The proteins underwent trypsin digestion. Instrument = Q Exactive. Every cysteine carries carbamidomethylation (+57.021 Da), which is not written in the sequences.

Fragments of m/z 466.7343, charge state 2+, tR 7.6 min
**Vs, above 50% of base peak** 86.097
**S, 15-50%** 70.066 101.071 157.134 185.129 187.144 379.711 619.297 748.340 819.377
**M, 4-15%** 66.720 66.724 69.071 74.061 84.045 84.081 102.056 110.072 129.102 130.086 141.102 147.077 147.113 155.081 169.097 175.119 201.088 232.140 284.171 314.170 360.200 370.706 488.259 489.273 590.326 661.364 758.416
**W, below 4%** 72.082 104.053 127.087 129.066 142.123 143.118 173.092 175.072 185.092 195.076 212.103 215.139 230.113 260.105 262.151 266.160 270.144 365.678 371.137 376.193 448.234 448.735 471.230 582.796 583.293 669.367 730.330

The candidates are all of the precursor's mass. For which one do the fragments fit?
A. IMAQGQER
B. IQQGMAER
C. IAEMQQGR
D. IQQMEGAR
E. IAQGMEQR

The answer is IAEMQQGR, option C. Matched fragment ions of the b and y series: 2 for A, 2 for B, 9 for C, 2 for D and 4 for E.

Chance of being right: 0.99
Interpreted peaks:
imm. E-18: 84.05
imm. L/I: 86.10
imm. Q: 101.07
imm. E: 102.06
imm. M: 104.05
a2: 157.13
internal AE-28: 173.09
y1: 175.12
b2: 185.13
internal AE: 201.09
y2: 232.14
internal MQ: 260.11
b3: 314.17
y3: 360.20
y4-17: 471.23
y4: 488.26
y5: 619.30
y6-18: 730.33
y6: 748.34
y7: 819.38